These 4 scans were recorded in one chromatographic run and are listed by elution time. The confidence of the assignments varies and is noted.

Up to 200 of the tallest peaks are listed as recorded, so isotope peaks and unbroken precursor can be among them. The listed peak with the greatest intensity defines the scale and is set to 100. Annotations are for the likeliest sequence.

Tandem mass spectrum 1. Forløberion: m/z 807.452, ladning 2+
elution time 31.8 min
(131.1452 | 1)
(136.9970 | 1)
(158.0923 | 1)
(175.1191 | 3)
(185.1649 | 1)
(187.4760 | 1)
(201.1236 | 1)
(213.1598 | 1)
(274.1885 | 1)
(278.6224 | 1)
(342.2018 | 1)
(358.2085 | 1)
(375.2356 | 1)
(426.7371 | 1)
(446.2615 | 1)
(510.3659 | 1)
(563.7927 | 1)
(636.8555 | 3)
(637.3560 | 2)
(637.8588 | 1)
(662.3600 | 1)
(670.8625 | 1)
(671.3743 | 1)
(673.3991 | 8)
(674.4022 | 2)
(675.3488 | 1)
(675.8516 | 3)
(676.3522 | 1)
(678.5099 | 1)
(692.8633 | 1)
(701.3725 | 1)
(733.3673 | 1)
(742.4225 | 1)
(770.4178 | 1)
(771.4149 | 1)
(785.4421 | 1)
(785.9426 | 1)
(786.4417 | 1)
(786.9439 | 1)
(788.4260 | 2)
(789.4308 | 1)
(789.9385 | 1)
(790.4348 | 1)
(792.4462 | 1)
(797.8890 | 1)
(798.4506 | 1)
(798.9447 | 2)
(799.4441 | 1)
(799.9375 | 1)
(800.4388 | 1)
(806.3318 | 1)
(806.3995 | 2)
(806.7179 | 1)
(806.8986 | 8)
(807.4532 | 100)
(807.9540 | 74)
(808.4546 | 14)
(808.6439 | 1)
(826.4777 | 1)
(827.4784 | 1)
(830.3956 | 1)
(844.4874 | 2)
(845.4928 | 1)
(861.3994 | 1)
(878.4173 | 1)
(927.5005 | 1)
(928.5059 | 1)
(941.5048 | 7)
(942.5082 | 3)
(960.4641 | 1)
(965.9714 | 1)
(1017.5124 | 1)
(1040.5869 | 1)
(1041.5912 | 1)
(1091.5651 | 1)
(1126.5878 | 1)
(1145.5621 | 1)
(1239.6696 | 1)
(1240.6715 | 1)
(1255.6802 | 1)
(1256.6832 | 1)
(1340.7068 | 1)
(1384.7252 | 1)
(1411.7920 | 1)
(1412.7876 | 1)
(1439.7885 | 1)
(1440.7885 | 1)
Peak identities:
y1	175.1191
y2	274.1885
y3	375.2356
y6	673.3991
y7	788.4260
y11++	636.8555
y12++	701.3725
b2	213.1598
b3	342.2018
b7	826.4777
b8	941.5048
b10	1126.5878
b10++	563.7927
b11	1239.6696
b12	1340.7068
b12++	670.8625
b13	1439.7885
y1-NH3	158.0923
y3-NH3	358.2085
y7-H2O	770.4178
y8-NH3	927.5005
y9-NH3	1040.5869
y11-NH3	1255.6802
y12-NH3	1384.7252
y12-NH3++	692.8633
a2	185.1649
a13	1411.7920
p-H2O++	798.4506
p-NH3++	798.9447
p++	807.4532
internal TV	201.1236
y11++ M+1	637.3560
y11++ M+2	637.8588
y6 M+1	674.4022
y7-H2O M+1	771.4149
y7 M+1	789.4308
p-NH3++ M+1	799.4441
p++ M+1	807.9540
p++ M+2	808.4546
b7 M+1	827.4784
y8-NH3 M+1	928.5059
b8 M+1	942.5082
y9-NH3 M+1	1041.5912
b11 M+1	1240.6715
y11-NH3 M+1	1256.6832
a13 M+1	1412.7876
b13 M+1	1440.7885
Proposed peptides:
* VLESQLRN[Deamidated]GQITVR, 99%
Share of listed intensity explained: 90%
Measured neutral mass: 1612.889 Da

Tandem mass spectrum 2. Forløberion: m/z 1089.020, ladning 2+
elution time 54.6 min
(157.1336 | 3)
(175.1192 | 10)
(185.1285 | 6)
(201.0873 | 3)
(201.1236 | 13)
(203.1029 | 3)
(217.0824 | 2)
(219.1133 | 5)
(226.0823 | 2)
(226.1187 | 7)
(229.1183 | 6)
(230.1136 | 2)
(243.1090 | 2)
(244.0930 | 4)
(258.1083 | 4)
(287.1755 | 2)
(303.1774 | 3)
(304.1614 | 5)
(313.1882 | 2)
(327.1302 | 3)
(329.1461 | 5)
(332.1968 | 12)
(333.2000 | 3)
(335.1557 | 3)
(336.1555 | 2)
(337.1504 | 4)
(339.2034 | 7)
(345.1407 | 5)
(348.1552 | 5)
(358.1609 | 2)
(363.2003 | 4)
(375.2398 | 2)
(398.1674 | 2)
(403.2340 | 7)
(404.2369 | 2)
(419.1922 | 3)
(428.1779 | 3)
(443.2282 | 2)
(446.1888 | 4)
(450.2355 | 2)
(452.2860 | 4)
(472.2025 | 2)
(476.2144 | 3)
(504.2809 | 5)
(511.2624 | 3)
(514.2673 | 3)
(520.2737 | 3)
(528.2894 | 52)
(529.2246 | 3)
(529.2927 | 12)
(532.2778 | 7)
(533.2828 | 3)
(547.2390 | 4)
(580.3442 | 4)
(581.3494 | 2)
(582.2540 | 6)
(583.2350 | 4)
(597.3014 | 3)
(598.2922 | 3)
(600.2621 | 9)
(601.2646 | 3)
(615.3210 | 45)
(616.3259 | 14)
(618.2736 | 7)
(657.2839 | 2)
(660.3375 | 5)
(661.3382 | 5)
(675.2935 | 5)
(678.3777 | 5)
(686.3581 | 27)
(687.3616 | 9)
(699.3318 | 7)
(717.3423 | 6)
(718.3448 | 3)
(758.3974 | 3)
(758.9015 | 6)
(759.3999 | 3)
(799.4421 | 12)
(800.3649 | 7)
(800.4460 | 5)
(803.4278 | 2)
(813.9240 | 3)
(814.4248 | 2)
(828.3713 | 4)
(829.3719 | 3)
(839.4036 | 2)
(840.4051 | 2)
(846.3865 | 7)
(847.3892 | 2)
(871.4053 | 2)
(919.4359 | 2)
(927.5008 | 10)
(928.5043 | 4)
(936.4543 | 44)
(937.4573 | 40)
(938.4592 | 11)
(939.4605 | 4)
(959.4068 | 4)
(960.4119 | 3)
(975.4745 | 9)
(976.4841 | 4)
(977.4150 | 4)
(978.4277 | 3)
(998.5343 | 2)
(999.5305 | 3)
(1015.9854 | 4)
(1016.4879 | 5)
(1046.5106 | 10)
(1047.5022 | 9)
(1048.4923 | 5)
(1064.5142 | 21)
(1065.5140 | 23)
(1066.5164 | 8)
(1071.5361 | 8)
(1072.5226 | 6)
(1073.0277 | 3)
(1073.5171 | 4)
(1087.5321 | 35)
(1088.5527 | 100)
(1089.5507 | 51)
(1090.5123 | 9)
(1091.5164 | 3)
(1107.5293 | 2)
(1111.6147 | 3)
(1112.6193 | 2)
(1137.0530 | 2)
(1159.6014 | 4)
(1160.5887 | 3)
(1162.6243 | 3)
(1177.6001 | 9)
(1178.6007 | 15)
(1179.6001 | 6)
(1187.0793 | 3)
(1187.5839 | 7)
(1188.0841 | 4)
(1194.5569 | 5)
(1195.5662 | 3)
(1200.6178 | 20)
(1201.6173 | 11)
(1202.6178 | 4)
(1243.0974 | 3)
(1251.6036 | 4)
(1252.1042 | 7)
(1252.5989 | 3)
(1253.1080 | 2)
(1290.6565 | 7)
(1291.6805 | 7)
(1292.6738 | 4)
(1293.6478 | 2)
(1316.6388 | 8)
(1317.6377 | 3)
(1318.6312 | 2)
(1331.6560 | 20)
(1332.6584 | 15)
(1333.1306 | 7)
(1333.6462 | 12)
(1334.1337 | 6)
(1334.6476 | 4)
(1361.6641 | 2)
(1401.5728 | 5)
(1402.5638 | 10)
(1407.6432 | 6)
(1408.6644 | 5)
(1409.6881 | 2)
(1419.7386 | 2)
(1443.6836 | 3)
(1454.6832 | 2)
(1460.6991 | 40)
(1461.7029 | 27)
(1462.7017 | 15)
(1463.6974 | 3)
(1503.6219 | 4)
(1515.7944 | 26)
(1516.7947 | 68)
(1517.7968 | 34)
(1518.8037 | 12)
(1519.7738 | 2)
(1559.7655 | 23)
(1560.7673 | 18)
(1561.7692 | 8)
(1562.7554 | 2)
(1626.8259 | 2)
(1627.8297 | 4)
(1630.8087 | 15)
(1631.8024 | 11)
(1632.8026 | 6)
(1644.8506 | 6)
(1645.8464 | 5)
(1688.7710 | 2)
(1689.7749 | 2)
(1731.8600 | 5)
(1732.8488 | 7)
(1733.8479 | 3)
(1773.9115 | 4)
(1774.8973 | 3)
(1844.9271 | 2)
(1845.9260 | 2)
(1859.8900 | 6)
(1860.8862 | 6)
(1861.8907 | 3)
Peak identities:
y1	175.1192
y2	303.1774
y4	528.2894
y5	615.3210
y6	686.3581
y7	799.4421
y8	927.5008
y10	1200.6178
y11	1331.6560
y12	1460.6991
y13	1559.7655
y14	1630.8087
y15	1731.8600
b2	203.1029
b4	446.1888
b5	547.2390
b6	618.2736
b7	717.3423
b8	846.3865
y4-NH3	511.2624
y5-NH3	598.2922
y12-NH3	1443.6836
b4-H2O	428.1779
b5-H2O	529.2246
b6-H2O	600.2621
b7-H2O	699.3318
b8-H2O	828.3713
b9-H2O	959.4068
internal LA-CO	157.1336
internal LA	185.1285
internal VE-CO	201.1236
internal TN[Deamidated]	217.0824
internal PQ	226.1187
internal VE	229.1183
internal QT	230.1136
internal N[Deamidated]Q	244.0930
internal QLA	313.1882
internal TN[Deamidated]Q-H2O	327.1302
internal TN[Deamidated]Q	345.1407
y4 M+1	529.2927
b6-H2O M+1	601.2646
y5 M+1	616.3259
y6 M+1	687.3616
b7 M+1	718.3448
y7 M+1	800.4460
b8-H2O M+1	829.3719
b8 M+1	847.3892
y8 M+1	928.5043
b9-H2O M+1	960.4119
y10 M+1	1201.6173
y10 M+2	1202.6178
y11 M+1	1332.6584
y12 M+1	1461.7029
y12 M+2	1462.7017
y12 M+3	1463.6974
y13 M+1	1560.7673
y13 M+2	1561.7692
y14 M+1	1631.8024
y14 M+2	1632.8026
y15 M+1	1732.8488
y15 M+2	1733.8479
Proposed peptides:
* TTN[Deamidated]QTAVEMIC[Carbamidomethyl]QLASPQQR, 90%
* TTNQ[Deamidated]TAVEMIC[Carbamidomethyl]QLASPQQR, 5%
The doubt is over which residue is modified.
Share of listed intensity explained: 37%
Measured neutral mass: 2176.025 Da

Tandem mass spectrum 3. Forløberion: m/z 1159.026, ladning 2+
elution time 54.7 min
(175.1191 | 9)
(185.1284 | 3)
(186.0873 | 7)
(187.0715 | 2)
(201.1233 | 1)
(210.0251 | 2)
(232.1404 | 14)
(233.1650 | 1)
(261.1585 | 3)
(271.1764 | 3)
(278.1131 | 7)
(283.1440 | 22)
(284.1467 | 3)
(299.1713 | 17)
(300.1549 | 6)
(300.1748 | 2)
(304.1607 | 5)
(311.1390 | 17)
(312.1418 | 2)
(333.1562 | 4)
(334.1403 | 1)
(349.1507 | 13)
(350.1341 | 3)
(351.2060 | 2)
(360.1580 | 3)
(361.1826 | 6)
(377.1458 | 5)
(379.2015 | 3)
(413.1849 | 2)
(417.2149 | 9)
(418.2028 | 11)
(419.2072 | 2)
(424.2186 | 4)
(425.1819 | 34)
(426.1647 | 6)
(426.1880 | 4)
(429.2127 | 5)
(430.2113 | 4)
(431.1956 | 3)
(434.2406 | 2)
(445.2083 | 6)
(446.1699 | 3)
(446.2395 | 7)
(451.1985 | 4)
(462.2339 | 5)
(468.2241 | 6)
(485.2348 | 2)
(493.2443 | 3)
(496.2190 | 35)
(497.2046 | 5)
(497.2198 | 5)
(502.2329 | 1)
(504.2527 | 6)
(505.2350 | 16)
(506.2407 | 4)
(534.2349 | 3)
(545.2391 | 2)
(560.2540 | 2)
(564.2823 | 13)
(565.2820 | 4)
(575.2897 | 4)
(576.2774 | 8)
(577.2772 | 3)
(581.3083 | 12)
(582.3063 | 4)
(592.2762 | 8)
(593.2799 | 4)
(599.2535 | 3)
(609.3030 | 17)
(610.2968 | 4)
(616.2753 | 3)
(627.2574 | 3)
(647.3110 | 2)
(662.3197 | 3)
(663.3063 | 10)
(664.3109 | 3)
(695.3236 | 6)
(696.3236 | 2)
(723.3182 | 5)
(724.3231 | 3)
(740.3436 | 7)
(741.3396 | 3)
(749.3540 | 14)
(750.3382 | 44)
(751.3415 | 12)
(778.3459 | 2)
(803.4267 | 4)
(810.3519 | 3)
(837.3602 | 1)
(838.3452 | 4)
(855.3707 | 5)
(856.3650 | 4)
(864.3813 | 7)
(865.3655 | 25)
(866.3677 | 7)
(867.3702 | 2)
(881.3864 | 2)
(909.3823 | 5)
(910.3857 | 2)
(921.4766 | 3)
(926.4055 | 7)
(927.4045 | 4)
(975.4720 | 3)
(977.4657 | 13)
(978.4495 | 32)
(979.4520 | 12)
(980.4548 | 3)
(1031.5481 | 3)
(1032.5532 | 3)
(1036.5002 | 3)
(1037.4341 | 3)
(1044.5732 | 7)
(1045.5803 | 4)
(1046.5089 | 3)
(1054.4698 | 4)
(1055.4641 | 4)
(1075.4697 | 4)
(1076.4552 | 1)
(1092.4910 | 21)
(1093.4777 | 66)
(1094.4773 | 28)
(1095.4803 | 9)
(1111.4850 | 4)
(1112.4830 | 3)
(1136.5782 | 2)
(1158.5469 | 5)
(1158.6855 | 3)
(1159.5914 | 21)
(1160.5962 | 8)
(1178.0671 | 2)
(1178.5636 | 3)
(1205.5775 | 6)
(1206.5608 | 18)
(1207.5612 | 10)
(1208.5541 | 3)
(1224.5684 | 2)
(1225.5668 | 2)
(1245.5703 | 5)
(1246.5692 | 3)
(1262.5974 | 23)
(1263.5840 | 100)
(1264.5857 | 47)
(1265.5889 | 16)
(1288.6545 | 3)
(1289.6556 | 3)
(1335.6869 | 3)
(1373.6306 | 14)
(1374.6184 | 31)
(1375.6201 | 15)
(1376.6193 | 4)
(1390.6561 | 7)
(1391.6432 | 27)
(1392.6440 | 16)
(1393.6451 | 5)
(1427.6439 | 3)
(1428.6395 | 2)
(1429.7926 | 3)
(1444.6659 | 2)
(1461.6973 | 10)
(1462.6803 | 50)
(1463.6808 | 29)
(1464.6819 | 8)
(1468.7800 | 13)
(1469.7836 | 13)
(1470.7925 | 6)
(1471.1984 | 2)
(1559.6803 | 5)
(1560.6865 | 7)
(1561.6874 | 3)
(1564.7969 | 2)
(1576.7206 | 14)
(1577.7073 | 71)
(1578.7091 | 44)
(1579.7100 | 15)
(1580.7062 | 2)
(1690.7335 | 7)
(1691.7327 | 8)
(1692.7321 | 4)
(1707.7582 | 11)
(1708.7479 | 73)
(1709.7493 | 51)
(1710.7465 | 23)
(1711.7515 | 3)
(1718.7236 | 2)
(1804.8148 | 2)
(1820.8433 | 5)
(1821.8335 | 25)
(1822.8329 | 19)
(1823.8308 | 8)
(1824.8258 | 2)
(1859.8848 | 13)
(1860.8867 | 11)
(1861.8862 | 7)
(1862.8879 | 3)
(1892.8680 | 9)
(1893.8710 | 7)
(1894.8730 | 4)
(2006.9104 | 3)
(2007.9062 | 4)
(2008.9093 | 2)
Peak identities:
y1	175.1191
y2	232.1404
y3	361.1826
y4	418.2028
y5	505.2350
y6	576.2774
y7	663.3063
y8	750.3382
y9	865.3655
y10	978.4495
y11	1093.4777
y12	1206.5608
y13	1263.5840
y14	1391.6432
y15	1462.6803
y16	1577.7073
y17	1708.7479
y18	1821.8335
y19	1892.8680
y20	2006.9104
b2	311.1390
b3	425.1819
b4	496.2190
b5	609.3030
b6	740.3436
b7	855.3707
b8	926.4055
b9	1054.4698
b10	1111.4850
b11	1224.5684
y11-H2O	1075.4697
y11-NH3	1076.4552
y13-H2O	1245.5703
y14-H2O	1373.6306
y14-NH3	1374.6184
y15-H2O	1444.6659
y16-NH3	1560.6865
y17-H2O	1690.7335
y17-NH3	1691.7327
y18-NH3	1804.8148
b5-NH3	592.2762
b6-NH3	723.3182
b7-H2O	837.3602
b7-NH3	838.3452
b8-NH3	909.3823
b9-NH3	1037.4341
a2	283.1440
a4	468.2241
a5	581.3083
internal AL	185.1284
internal NA	186.0873
internal DA	187.0715
internal YN	278.1131
internal NAL	299.1713
internal YNA	349.1507
internal LMD	360.1580
internal NALM	430.2113
internal ALMD	431.1956
internal MDAQ	446.1699
internal YNAL	462.2339
a2 M+1	284.1467
internal NAL M+1	300.1748
b2 M+1	312.1418
y4 M+1	419.2072
b3 M+1	426.1880
b4 M+1	497.2198
y5 M+1	506.2407
y6 M+1	577.2772
a5 M+1	582.3063
b5-NH3 M+1	593.2799
y7 M+1	664.3109
b6-NH3 M+1	724.3231
y8 M+1	751.3415
y9 M+1	866.3677
y9 M+2	867.3702
b8-NH3 M+1	910.3857
b8 M+1	927.4045
y10 M+1	979.4520
y10 M+2	980.4548
b9 M+1	1055.4641
y11 M+1	1094.4773
y11 M+2	1095.4803
b10 M+1	1112.4830
y12 M+1	1207.5612
y12 M+2	1208.5541
b11 M+1	1225.5668
y13-H2O M+1	1246.5692
y13 M+1	1264.5857
y13 M+2	1265.5889
y14-NH3 M+1	1375.6201
y14-NH3 M+2	1376.6193
y14 M+1	1392.6440
y14 M+2	1393.6451
y15 M+1	1463.6808
y15 M+2	1464.6819
y16-NH3 M+1	1561.6874
y16 M+1	1578.7091
y16 M+2	1579.7100
y16 M+3	1580.7062
y17-NH3 M+1	1692.7321
y17 M+1	1709.7493
y17 M+2	1710.7465
y17 M+3	1711.7515
y18 M+1	1822.8329
y18 M+2	1823.8308
y18 M+3	1824.8258
y19 M+1	1893.8710
y19 M+2	1894.8730
y20 M+1	2007.9062
y20 M+2	2008.9093
Proposed peptides:
* FYNALMDAQGIDLDSSASGQ[Deamidated]GR, 99%
Share of listed intensity explained: 75%
Measured neutral mass: 2316.037 Da

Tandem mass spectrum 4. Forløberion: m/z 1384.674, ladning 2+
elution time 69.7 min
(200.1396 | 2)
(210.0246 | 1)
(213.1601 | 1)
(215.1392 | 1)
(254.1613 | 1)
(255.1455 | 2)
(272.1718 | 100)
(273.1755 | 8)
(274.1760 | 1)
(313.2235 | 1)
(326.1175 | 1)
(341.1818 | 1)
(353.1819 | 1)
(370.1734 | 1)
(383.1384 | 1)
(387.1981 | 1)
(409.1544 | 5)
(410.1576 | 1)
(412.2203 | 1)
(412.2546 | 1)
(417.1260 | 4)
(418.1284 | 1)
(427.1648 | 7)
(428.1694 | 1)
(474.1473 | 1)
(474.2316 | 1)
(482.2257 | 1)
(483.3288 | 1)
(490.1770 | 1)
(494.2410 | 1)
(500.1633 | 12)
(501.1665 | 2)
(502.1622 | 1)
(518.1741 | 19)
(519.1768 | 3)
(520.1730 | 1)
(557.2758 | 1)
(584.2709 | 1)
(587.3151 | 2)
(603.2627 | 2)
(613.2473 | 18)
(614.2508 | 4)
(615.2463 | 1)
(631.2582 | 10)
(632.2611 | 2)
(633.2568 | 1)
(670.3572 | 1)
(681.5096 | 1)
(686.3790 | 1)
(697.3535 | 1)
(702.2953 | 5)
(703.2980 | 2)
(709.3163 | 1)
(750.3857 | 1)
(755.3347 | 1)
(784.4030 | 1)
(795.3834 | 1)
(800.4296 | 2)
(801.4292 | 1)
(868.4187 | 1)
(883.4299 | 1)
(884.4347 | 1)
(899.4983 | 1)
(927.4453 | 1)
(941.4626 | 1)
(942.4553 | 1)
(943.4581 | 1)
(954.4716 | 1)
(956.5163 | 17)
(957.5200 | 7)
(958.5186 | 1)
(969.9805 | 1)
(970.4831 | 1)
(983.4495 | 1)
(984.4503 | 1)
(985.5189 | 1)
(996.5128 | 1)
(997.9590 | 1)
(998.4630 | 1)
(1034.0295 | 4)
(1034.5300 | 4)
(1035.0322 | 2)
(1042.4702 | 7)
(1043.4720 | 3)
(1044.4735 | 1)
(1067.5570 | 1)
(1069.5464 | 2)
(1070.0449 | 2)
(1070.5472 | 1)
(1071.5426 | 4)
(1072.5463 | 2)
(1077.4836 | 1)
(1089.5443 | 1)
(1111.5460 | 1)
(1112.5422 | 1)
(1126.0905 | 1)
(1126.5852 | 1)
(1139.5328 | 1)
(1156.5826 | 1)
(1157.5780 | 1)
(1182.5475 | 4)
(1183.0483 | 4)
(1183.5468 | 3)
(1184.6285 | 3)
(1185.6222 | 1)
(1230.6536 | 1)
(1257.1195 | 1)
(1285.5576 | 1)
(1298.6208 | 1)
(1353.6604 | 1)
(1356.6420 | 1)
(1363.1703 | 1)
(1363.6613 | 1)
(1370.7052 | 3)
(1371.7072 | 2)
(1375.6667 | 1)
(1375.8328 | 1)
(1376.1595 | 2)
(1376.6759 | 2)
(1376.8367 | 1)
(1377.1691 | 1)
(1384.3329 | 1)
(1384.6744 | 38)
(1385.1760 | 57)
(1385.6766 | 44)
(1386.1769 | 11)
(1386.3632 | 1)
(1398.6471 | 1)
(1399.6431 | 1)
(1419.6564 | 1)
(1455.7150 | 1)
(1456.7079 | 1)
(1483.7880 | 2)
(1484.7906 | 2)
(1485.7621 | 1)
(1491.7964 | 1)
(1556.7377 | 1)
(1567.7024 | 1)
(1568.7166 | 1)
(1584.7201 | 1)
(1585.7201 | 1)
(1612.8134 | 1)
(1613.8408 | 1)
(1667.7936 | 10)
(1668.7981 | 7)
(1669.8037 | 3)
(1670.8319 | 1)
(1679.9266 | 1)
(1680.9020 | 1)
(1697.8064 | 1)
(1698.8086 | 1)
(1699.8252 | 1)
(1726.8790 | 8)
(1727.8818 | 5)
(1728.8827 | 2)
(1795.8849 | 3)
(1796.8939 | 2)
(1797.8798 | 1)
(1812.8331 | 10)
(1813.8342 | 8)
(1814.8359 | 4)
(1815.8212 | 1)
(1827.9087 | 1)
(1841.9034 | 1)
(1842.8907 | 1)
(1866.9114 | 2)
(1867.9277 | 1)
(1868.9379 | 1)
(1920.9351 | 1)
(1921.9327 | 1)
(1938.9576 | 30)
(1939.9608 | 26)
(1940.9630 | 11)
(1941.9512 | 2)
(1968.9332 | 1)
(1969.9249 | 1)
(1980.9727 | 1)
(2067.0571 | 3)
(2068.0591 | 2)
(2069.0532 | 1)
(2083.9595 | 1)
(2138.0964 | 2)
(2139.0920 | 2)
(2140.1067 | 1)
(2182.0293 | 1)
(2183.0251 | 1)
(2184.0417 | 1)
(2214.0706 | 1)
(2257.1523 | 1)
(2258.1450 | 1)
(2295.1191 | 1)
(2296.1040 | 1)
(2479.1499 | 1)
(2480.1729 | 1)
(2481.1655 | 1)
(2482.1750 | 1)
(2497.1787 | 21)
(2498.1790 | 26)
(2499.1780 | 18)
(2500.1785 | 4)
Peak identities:
y2	272.1718
y3	387.1981
y4	474.2316
y5	587.3151
y6	686.3790
y7	800.4296
y8	899.4983
y9	956.5163
y10	1071.5426
y11	1184.6285
y12	1370.7052
y13	1483.7880
y16	1726.8790
y17	1841.9034
y18	1938.9576
y18++	969.9805
y19	2067.0571
y19++	1034.0295
y20	2138.0964
y20++	1069.5464
y21++	1126.0905
b3	417.1260
b4	518.1741
b5	631.2582
b6	702.2953
b8	927.4453
b9	1042.4702
b12	1285.5576
b13	1398.6471
b14	1584.7201
b15	1697.8064
b16	1812.8331
b18	1968.9332
b20	2182.0293
b21	2295.1191
b23	2497.1787
y2-H2O	254.1613
y2-NH3	255.1455
y3-NH3	370.1734
y18-H2O	1920.9351
b4-H2O	500.1633
b5-H2O	613.2473
b14-NH3	1567.7024
b23-H2O	2479.1499
a4	490.1770
a5	603.2627
a15	1669.8037
p-H2O++	1375.6667
p-NH3++	1376.1595
p++	1384.6744
internal AK	200.1396
internal VL	213.1601
internal TL	215.1392
internal LAK	313.2235
internal KPD	341.1818
internal AKPD	412.2203
y2 M+1	273.1755
y2 M+2	274.1760
b3 M+1	418.1284
b4-H2O M+1	501.1665
b4 M+1	519.1768
b5-H2O M+1	614.2508
b5 M+1	632.2611
b6 M+1	703.2980
y7 M+1	801.4292
y9 M+1	957.5200
y9 M+2	958.5186
y18++ M+1	970.4831
y19++ M+1	1034.5300
y19++ M+2	1035.0322
b9 M+1	1043.4720
b9 M+2	1044.4735
y20++ M+1	1070.0449
y20++ M+2	1070.5472
y10 M+1	1072.5463
y21++ M+1	1126.5852
y11 M+1	1185.6222
y12 M+1	1371.7072
p++ M+1	1385.1760
p++ M+2	1385.6766
p++ M+3	1386.1769
b13 M+1	1399.6431
y13 M+1	1484.7906
b14-NH3 M+1	1568.7166
b14 M+1	1585.7201
b15 M+1	1698.8086
b15 M+2	1699.8252
y16 M+1	1727.8818
y16 M+2	1728.8827
b16 M+1	1813.8342
b16 M+2	1814.8359
y18-H2O M+1	1921.9327
y18 M+1	1939.9608
y18 M+2	1940.9630
y18 M+3	1941.9512
b18 M+1	1969.9249
y19 M+1	2068.0591
y19 M+2	2069.0532
y20 M+1	2139.0920
y20 M+2	2140.1067
b20 M+1	2183.0251
b20 M+2	2184.0417
b21 M+1	2296.1040
b23-H2O M+1	2480.1729
b23-H2O M+2	2481.1655
b23-H2O M+3	2482.1750
b23 M+1	2498.1790
b23 M+2	2499.1780
b23 M+3	2500.1785
Proposed peptides:
* C[Pyro-carbamidomethyl]LC[Carbamidomethyl]TLAKPDGGELWIDGVNVLSDPR, 75%
Measured neutral mass: 2767.333 Da

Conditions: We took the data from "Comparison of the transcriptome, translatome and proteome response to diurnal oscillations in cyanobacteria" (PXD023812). Species of origin: Synechocystis sp. PCC 6803 substr. GT-I. The study asks why oscillating transcription under day-night cycles does not translate into oscillating protein levels in cyanobacteria. Synechocystis sp. PCC 6803 was grown in a turbidostat photobioreactor under an artificial sinusoidal day-night light regime and sampled at five diurnal time points in duplicate. The runs are the shotgun proteomics layer of a transcriptome, translatome and proteome comparison. Recorded for this sample: strain: PCC 6803 substrain GT-I; material: cells; medium: BG-11; setting: turbidostat photobioreactor, artificial day-night light regime, 7% CO2. Enzymatic digestion was performed using trypsin. The peptide ions were fragmented by HCD; the mass spectrometer was Q Exactive HF.